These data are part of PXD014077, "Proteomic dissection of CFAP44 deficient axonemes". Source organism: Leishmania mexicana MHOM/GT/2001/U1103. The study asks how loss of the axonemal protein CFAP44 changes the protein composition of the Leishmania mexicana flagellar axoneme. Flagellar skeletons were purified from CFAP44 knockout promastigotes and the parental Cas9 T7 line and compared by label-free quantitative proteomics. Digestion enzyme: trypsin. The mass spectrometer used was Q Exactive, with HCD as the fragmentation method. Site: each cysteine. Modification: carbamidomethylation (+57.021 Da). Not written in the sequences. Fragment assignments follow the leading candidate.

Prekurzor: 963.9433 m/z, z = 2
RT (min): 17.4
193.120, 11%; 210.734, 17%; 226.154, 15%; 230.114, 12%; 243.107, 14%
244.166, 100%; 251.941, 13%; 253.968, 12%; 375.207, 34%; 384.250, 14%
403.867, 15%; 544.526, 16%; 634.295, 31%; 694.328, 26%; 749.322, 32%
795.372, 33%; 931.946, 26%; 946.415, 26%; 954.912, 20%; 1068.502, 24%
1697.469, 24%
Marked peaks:
y(2): 244.166
y(3): 375.207
y(8): 946.415
b(6): 694.328
b(7): 795.372
b(10): 1068.502
y(2)-H2O: 226.154
parent-CH4SO++: 931.946
internal NQ: 243.107
Proposed sequence: LNQSNHTVSSM[Oxidation]HAEMPK, 85%; or LNQSNHTVSSMHAEM[Oxidation]PK, 5%
The doubt is over which residue is modified.
Chemical formula: C78H127N25O28S2
Calculated monoisotopic mass: 1925.8724 Da
Error: -0.2 ppm
Matched intensity: 58%
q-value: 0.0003
Observed mass: 1925.872 Da